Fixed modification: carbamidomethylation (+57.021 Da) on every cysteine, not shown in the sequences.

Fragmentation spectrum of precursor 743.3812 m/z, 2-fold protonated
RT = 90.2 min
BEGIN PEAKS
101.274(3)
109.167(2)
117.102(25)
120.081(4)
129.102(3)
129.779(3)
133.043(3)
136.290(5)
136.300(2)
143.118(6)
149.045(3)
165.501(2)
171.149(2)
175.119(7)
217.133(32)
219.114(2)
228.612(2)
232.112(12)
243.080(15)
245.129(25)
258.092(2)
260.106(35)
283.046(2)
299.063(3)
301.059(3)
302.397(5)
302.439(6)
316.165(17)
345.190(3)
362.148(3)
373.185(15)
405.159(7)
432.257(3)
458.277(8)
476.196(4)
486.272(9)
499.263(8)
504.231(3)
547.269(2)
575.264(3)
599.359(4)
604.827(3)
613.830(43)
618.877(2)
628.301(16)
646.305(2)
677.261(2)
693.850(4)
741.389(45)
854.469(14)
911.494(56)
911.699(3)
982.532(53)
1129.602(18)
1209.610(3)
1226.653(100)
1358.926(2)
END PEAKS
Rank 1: VCPFAGILEN(-17.03)GAVR
Match probability: 0.70
Precursor neutral mass: 1484.748 Da
Marked peaks: y1+ = 175.119, y5+ = 499.263, y6+ = 628.301, y7+ = 741.389, y8+ = 854.469, y9+ = 911.494, y10+ = 982.532, y11+ = 1129.602, y12+ = 1226.653, y12++ = 613.830, y13++ = 693.850, b2+ = 260.106, b4+ = 504.231, b5+ = 575.264, y12-H2O++ = 604.827, a2+ = 232.112, a5+ = 547.269, int. PF-CO = 217.133, int. FA = 219.114, int. PF = 245.129, int. CP = 258.092, int. PFA = 316.165, int. PFAG = 373.185, int. CPF = 405.159, int. CPFA = 476.196, int. PFAGI = 486.272, int. PFAGIL = 599.359, imm F = 120.081, imm C(cam) = 133.043

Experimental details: Sample origin: Homo sapiens. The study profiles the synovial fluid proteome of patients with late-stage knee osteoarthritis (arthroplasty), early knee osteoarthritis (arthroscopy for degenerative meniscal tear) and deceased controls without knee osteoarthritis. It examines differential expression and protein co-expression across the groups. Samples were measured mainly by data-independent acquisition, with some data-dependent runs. Recorded for this sample: material: synovial fluid; clinical group: knee osteoarthritis. Digested with trypsin. Acquired on Q Exactive HF-X with HCD.